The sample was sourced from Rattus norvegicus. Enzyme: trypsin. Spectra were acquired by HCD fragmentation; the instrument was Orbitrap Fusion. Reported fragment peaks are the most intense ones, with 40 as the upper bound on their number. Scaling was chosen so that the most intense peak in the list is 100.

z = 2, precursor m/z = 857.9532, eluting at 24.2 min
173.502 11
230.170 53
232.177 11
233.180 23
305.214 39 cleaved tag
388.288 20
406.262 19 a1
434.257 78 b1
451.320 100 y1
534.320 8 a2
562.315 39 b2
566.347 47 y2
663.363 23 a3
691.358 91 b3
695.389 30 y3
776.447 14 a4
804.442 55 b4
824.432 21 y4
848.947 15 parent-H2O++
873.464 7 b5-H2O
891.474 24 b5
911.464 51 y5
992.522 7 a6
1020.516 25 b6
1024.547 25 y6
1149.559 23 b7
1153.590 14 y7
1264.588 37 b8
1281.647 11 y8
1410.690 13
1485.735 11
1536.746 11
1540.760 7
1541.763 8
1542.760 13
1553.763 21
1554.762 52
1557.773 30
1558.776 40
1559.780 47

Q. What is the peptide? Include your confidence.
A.
* (tmtpro)-EQELSEEDK(tmtpro)	very strong